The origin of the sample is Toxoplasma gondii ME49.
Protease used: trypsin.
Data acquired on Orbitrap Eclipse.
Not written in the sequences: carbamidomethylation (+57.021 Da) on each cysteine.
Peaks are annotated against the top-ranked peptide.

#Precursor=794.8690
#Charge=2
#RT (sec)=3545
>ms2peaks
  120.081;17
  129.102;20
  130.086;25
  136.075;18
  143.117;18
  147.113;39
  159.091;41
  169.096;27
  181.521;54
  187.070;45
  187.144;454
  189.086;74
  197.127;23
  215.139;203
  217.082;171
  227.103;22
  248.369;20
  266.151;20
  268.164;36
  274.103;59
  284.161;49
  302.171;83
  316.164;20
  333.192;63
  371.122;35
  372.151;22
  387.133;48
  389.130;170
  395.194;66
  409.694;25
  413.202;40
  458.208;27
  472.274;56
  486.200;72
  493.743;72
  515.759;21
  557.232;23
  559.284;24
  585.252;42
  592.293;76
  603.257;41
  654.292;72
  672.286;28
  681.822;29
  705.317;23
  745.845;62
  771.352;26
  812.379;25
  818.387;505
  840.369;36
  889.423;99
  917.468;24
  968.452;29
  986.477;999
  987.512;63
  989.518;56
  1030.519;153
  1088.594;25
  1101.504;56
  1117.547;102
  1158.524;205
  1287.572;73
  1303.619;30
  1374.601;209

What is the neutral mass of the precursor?
1587.723 Da, from (m/z − 1.00728) × 2.

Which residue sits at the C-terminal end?
It is lysine (K).

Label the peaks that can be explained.
- y8, 986.477
- y6, 818.387
- a2, 187.144
- y12, 1374.601
- y10, 1158.524
- b2, 215.139
- int SE, 217.082
- int SEGD, 389.130
- y7, 889.423
- b3, 302.171
- y4, 592.293
- int SE-CO, 189.086
- y11, 1287.572
- y8^2, 493.743
- int PECV, 486.200
- int PAPECV, 654.292
- int PAPE, 395.194
- y2, 333.192
- int SEG, 274.103
- y9, 1101.504
- b3-H2O, 284.161
- int PEC, 387.133
- int EG, 187.070
- b6-H2O, 585.252
- Imm-W, 159.091
- b6, 603.257
- b4-H2O, 413.202
- y1, 147.113
- int PECVW, 672.286
- int PA, 169.096
- b8, 771.352
- y1-NH3, 130.086
- b2-H2O, 197.127
- int PE, 227.103
- y2-NH3, 316.164
- int PAP, 266.151
- y1-H2O, 129.102

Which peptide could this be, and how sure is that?
  TLSEGDPAPECVWK, 0.99